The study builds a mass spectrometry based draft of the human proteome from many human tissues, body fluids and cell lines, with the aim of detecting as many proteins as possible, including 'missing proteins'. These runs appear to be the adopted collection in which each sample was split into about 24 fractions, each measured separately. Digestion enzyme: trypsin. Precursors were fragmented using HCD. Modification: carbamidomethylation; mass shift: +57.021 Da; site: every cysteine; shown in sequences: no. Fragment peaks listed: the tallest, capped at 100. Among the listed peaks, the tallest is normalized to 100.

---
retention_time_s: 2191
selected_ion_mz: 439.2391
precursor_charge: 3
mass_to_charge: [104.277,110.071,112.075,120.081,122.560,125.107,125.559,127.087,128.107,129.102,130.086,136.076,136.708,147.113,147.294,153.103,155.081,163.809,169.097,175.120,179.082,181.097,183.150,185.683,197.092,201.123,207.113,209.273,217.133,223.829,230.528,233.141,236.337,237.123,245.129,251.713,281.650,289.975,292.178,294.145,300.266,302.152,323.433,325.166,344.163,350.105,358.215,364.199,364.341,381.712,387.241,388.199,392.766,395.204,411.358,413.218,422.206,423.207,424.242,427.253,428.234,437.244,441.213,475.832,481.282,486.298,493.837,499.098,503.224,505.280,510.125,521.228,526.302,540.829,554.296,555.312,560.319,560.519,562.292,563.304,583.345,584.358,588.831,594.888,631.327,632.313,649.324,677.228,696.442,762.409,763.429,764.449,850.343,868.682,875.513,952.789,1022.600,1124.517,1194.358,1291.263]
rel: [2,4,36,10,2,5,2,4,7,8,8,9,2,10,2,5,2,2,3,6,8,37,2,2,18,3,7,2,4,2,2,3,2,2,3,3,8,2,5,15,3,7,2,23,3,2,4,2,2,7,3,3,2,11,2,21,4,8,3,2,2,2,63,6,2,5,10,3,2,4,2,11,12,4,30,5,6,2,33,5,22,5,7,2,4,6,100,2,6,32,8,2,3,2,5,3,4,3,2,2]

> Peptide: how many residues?
Its length is 12 residues.

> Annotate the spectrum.
147.113 -> y1+ +K, 505.280 -> y4+ +SRD, 562.292 -> y5+ +G, 281.650 -> y5++, 649.324 -> y6+ +S, 325.166 -> y6++, 762.409 -> y7+ +L, 381.712 -> y7++, 197.092 -> b2+ +(ac)-PG, 294.145 -> b3+ +P, 441.213 -> b4+ +F, 554.296 -> b5+ +L, 129.102 -> y1-H2O+, 130.086 -> y1-NH3+, 179.082 -> b2-H2O+, 423.207 -> b4-H2O+, 112.075 -> a1+, 169.097 -> a2+, 413.218 -> a4+, 526.302 -> a5+, 127.087 -> int GP-CO, 155.081 -> int GP, 201.123 -> int LS, 217.133 -> int PF-CO, 245.129 -> int PF, 120.081 -> imm(F)

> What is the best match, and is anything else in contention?
1. (ac)-PGPFLLSGSRDK (99%)

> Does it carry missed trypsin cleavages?
The number of missed sites is 1: after R10.

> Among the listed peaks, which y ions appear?
y1, y4, y5, y6 and y7.

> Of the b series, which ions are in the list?
b2, b3, b4 and b5.